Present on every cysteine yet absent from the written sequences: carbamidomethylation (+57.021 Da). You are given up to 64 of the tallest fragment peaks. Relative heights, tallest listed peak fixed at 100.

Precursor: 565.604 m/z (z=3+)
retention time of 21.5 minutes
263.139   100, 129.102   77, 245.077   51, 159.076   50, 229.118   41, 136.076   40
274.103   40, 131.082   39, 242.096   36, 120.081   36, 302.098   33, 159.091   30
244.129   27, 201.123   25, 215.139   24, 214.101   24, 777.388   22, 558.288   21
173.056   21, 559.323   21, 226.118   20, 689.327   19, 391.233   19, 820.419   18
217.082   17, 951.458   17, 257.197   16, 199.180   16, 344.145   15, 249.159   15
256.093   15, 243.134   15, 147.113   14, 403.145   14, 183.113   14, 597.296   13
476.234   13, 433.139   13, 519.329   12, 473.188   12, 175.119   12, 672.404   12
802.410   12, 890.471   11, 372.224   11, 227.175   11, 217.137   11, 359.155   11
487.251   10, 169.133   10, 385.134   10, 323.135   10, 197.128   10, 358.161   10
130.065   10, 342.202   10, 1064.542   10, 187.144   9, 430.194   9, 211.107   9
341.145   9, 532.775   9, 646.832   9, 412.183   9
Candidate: TGDEVELMADDKKPF (secure)
Formula: C73H115N17O27S
Measured neutral mass: 1693.790 Da
Cleavage: one end was not made by the enzyme
Residues whose order the peaks leave open: T1-G2, A9-D11, P14-F15
Fragment matches: imm. F = 120.08 | a2 = 131.08 | b2 = 159.08 | b3-H2O = 256.09 | y2 = 263.14 | b3 = 274.10 | internal GDE = 302.10 | internal VEL = 342.20 | internal DEV = 344.15 | internal EVE = 358.16 | internal DDK = 359.16 | internal DKK = 372.22 | b4-H2O = 385.13 | y3 = 391.23 | b4 = 403.15 | internal ADDK = 430.19 | internal MADD = 433.14 | internal DEVE = 473.19 | y8 2+ = 476.23 | internal DDKK = 487.25 | y4 = 519.33 | y9 2+ = 532.78 | y10 2+ = 597.30 | y11 2+ = 646.83 | y7-H2O = 802.41 | y7 = 820.42 | y8 = 951.46 | y9 = 1064.54

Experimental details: Peptides were produced with trypsin as the protease. Peptides were fragmented with HCD and the spectra were recorded on Q Exactive.